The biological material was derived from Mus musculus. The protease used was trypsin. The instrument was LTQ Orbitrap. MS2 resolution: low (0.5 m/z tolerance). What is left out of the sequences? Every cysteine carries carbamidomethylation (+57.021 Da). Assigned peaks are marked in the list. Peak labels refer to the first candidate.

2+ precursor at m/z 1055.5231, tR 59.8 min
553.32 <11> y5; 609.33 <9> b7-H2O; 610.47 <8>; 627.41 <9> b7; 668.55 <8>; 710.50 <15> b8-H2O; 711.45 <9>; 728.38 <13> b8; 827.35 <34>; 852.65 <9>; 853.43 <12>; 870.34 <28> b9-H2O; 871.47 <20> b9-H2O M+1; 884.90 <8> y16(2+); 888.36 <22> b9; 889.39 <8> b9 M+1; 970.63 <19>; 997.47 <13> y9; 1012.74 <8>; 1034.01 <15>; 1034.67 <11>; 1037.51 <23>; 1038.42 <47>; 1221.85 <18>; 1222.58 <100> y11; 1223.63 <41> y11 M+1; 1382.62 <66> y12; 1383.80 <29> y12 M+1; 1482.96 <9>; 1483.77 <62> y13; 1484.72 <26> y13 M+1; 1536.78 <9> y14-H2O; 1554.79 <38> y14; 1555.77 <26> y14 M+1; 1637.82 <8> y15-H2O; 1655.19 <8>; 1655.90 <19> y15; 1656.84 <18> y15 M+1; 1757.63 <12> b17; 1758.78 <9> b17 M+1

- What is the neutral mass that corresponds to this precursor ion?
  2109.032 Da, which is the difference m/z − 1.00728 multiplied by 2.

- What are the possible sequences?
  GGINLTATCPQSELDAETVK(+6)
Match confidence: high, 99%

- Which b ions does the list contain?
  b7, b8, b9 and b17.

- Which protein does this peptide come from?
  Developmentally-regulated GTP-binding protein 1 (Drg1, P32233), residues 187 to 206.

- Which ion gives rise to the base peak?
  m/z: 1222.58 | Ion: y11 | Description: the last 11 residues (PQSELDAETVK), charge 1+